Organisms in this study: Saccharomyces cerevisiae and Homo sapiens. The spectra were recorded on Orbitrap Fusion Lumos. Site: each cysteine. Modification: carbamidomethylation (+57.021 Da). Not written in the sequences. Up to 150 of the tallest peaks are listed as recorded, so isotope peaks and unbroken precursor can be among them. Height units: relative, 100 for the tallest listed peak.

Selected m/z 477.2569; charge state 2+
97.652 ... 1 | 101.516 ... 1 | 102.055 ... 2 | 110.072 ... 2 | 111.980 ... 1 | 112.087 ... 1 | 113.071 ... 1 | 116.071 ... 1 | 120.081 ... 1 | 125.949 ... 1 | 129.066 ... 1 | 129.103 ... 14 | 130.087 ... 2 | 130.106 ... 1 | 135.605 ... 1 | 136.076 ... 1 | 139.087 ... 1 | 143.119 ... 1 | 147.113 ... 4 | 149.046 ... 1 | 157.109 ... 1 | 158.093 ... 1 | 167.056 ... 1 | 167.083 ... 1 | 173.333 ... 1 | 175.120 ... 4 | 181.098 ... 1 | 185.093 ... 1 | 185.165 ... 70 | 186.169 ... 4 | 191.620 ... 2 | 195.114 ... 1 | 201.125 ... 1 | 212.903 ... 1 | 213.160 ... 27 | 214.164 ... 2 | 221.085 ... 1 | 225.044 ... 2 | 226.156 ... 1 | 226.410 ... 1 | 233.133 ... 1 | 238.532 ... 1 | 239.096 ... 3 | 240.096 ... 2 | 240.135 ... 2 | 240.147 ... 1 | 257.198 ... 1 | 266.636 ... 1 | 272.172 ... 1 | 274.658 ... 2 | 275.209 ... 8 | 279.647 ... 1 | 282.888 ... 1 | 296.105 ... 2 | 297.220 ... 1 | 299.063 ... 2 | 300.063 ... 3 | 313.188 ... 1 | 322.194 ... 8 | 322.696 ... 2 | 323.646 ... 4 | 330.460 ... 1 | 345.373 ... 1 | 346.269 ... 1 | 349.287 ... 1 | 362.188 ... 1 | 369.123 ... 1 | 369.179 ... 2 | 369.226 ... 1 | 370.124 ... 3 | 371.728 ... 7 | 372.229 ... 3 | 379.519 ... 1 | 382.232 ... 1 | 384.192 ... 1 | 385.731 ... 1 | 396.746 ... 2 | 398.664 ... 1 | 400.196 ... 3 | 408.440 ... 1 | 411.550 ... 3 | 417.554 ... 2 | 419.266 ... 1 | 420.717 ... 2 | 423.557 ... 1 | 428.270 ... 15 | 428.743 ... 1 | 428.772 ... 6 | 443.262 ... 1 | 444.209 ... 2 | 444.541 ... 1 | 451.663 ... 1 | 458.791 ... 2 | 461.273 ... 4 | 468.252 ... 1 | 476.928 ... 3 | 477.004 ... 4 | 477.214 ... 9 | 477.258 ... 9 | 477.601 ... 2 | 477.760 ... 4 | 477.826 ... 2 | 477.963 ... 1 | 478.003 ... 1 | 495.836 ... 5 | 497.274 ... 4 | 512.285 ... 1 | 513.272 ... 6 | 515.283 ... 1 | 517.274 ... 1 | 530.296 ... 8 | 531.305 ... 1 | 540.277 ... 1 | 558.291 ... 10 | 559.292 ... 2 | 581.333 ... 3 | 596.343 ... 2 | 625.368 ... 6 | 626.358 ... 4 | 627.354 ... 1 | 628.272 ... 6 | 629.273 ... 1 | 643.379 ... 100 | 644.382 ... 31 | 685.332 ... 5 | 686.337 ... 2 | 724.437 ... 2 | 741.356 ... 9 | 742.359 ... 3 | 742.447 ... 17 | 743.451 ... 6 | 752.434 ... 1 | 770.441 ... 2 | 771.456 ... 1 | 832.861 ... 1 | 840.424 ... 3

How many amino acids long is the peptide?
Residues: 8.

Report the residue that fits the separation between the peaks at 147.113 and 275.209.
Gap: 128.096 | Match: lysine (K) | Residue mass: 128.095

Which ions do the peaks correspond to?
147.11  y1+
275.21  y2+
461.27  y4+
628.27  y5+
741.36  y6+
840.42  y7+
420.72  y7++
213.16  b2+
129.10  y1-H2O+
130.09  y1-NH3+
257.20  y2-H2O+
443.26  y4-H2O+
530.30  y5-H3PO4+
643.38  y6-H3PO4+
322.19  y6-H3PO4++
742.45  y7-H3PO4+
371.73  y7-H3PO4++
581.33  b6-H3PO4+
185.17  a2+
428.27  p-H3PO4++
468.25  p-H2O++
477.26  p++
102.06  imm(E)
130.11  y1-H2O+ isotope
186.17  a2+ isotope
214.16  b2+ isotope
322.70  y6-H3PO4++ isotope
372.23  y7-H3PO4++ isotope
428.77  p-H3PO4++ isotope
477.76  p++ isotope
531.31  y5-H3PO4+ isotope
629.27  y5+ isotope
644.38  y6-H3PO4+ isotope
742.36  y6+ isotope
743.45  y7-H3PO4+ isotope

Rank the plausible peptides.
LVLS(+79.97)GEKK, probability 0.99

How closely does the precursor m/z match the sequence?
A theoretical m/z of 477.2570 puts the error at -0.2 ppm.

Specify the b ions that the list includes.
b2.

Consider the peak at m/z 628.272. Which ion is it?
m/z 628.272 = y5+; the last 5 residues (SGEKK), charge 1+.